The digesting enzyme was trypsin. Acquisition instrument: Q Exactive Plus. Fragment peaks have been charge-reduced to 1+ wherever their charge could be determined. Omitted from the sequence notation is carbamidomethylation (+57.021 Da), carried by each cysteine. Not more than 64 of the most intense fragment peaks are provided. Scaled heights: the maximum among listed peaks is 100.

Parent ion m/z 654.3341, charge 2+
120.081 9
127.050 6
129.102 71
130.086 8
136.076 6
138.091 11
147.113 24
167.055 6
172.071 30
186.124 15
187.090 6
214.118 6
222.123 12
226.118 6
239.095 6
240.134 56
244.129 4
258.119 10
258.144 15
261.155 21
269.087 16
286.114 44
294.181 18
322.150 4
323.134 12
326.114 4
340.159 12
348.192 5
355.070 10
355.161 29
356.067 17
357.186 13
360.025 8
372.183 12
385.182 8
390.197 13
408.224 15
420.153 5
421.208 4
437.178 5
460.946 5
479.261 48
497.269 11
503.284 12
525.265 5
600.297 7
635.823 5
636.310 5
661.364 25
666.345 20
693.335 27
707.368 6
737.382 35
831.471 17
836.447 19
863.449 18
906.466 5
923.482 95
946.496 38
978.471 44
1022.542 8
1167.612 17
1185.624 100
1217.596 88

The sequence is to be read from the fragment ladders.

The precursor sits at m/z 654.3341 with charge 2+, so the neutral mass is 1306.654 Da.

y-ion ladder, read starting at the C-terminus, from H2O plus a proton (19.018):
y1 147.113: +128.095 = K
y2 261.155: +114.042 = N
y3 390.197: +129.042 = E
y4 503.284: +113.087 = L/I
y5 666.345: +163.061 = Y
y6 737.382: +71.037 = A
y7 836.447: +99.065 = V
y8 923.482: +87.035 = S
y9 1022.542: +99.060 = V
Last y -> MH+ (whole peptide): 285.12 = an unread stretch

b ions: N-terminus first, starting mass one proton (1.007):
b2 172.071: +171.064 = a gap that fits G + N (order open)
b3 286.114: +114.043 = N
b4 385.182: +99.068 = V

From these steps alone: [171.064]NVSVAYLENK. Read L as L or I.

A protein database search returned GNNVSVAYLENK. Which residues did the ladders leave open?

The gap of 171.064 is GN, calculated 171.064.
Total: 1306.652 Da calculated, 1306.654 Da from the precursor.

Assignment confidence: 0.99
Peak labels:
y1: 147.113
y2: 261.155
y3: 390.197
y4: 503.284
y5: 666.345
y6: 737.382
y7: 836.447
y8: 923.482
y9: 1022.542
b2: 172.071
b3: 286.114
b4: 385.182
y1-H2O: 129.102
y1-NH3: 130.086
y2-NH3: 244.129
y3-H2O: 372.183
b3-NH3: 269.087
a3: 258.119
a4: 357.186
internal SVA-H2O: 240.134
internal SVA: 258.144
internal AYL: 348.192
internal SVAY: 421.208
immonium Y: 136.076